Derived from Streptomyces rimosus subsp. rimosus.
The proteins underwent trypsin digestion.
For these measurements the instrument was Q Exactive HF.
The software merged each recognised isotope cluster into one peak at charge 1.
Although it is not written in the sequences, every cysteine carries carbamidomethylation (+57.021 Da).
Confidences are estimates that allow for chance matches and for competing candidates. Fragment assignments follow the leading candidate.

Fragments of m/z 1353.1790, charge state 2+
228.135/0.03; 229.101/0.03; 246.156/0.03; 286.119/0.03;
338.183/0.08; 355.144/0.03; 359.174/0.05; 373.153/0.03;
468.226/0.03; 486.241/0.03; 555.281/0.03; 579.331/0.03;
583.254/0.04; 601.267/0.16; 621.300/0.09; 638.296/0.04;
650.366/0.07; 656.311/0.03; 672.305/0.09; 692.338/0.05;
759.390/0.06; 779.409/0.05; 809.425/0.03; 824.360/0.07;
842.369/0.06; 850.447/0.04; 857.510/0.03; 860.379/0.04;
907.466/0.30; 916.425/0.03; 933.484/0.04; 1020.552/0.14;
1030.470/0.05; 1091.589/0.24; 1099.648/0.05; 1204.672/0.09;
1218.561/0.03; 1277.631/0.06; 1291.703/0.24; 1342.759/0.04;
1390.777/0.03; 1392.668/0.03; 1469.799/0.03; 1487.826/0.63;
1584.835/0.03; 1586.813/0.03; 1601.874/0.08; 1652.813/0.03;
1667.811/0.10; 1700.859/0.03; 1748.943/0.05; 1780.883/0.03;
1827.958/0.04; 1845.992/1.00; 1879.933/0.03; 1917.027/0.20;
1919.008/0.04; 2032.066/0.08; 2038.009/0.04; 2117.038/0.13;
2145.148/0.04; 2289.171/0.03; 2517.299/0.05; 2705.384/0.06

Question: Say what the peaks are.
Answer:
mz,ion
229.101,PM internal
246.156,y2
359.174,PFN internal
373.153,PMGS internal
486.241,PMGSL internal
579.331,y5
601.267,PMGSLD internal
650.366,y6
656.311,b7-H2O
779.409,y7
842.369,b9-H2O
850.447,y8
860.379,b9
907.466,y9
1020.552,y10
1091.589,y11
1204.672,y12
1218.561,b12
1291.703,y13
1390.777,y14
1487.826,y15
1584.835,y16-NH3
1601.874,y16
1667.811,b17-H2O
1748.943,y17
1780.883,b18-H2O
1845.992,y18
1917.027,y19
2032.066,y20
2038.009,b21-H2O
2145.148,y21
2517.299,y25
2705.384,precursor

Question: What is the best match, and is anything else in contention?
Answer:
  STPMGSLDAPFNPVSLAIGAEASFVAR [0.99]

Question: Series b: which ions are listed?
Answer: b9 and b12.